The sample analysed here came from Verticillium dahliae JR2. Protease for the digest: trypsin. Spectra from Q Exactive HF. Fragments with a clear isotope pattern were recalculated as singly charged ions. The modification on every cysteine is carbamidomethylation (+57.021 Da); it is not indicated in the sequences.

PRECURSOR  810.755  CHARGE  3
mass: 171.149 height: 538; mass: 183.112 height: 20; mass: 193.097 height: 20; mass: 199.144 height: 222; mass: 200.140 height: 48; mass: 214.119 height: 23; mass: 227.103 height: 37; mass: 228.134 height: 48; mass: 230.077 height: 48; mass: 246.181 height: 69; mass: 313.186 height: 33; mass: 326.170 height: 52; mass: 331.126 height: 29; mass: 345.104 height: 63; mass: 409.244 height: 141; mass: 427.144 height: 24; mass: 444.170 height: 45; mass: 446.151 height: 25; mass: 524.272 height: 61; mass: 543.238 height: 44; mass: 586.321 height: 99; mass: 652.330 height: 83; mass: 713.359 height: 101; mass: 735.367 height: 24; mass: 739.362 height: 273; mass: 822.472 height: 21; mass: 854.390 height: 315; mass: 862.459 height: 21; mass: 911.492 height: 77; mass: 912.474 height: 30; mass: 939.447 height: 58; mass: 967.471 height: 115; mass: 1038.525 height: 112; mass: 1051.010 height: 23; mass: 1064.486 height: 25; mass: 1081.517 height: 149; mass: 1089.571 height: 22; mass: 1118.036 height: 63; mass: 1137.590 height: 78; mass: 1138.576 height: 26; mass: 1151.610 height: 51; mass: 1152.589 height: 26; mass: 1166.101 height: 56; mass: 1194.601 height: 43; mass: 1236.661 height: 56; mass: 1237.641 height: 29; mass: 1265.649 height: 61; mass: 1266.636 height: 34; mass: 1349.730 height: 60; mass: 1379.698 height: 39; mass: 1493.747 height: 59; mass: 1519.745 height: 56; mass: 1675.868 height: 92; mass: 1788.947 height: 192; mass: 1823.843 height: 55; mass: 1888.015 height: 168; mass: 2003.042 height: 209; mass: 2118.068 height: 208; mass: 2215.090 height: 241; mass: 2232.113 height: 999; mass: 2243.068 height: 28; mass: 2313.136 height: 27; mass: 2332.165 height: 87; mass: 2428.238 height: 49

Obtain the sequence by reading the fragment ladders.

Precursor (3+) at m/z 810.755: neutral mass 2429.243 Da.

y fragments, read from the C-terminus, starting with one water and one proton (19.018):
y2 246.181: +227.163 = a gap (could be K + V, in either order)
y3 409.244: +163.063 = Y
y4 524.272: +115.028 = D
y ion 652.330: +128.058 = a gap (could be Q, or A + G, in either order)
y ion 739.362: +87.032 = S
y ion 854.390: +115.028 = D
y ion 967.471: +113.081 = L/I
y ion 1081.517: +114.046 = N
y ion 1194.601: +113.084 = L/I
y ion 1675.868: +481.267 = an open gap
y ion 1788.947: +113.079 = L/I
y ion 1888.015: +99.068 = V
y ion 2003.042: +115.027 = D
y ion 2118.068: +115.026 = D
y ion 2232.113: +114.045 = N
Gap from the last y ion to MH+: 198.14 = a gap consistent with V + V

b ions: N-terminus first, starting mass one proton (1.007):
b2 199.144: +198.137 = a gap consistent with V + V
b3 313.186: +114.042 = N
b5 543.238: +230.052 = a gap consistent with D + D
b ion 911.492: +368.254 = an open gap
b ion 1137.590: +226.098 = a gap (could be E + P, in either order)
b ion 1236.661: +99.071 = V
b ion 1349.730: +113.069 = L/I

Between the cleavages of b 911.492 and y 1675.868, by the precursor mass: 156.10 = R

Together the steps give [gap 198.137]NDDVLR[gap 226.098]VLNLDS[gap 128.058]DY[gap 227.163], with each open stretch written as its mass. Any L could be I.

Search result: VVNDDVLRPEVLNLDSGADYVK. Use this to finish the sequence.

VV accounts for the 198.137 gap (calc. 198.137).
PE accounts for the 226.098 gap (calc. 226.095).
GA accounts for the 128.058 gap (calc. 128.059).
VK accounts for the 227.163 gap (calc. 227.163).
The whole peptide comes to 2429.244 Da, against 2429.243 measured.

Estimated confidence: confident, 99%
Interpreted peaks: 171.149 (a2), 199.144 (b2), 200.140 (internal LN-CO), 214.119 (internal VN), 227.103 (internal PE), 228.134 (internal LN), 230.077 (internal ND), 246.181 (y2), 313.186 (b3), 326.170 (internal PEV), 331.126 (internal DSGA), 345.104 (internal NDD), 409.244 (y3), 444.170 (internal VNDD), 524.272 (y4), 543.238 (b5), 652.330 (y6), 739.362 (y7), 854.390 (y8), 911.492 (b8), 967.471 (y9), 1064.486 (y10-NH3), 1081.517 (y10), 1137.590 (b10), 1166.101 (y21^2), 1194.601 (y11), 1236.661 (b11), 1349.730 (b12), 1675.868 (y15), 1788.947 (y16), 1888.015 (y17), 2003.042 (y18), 2118.068 (y19), 2215.090 (y20-NH3), 2232.113 (y20)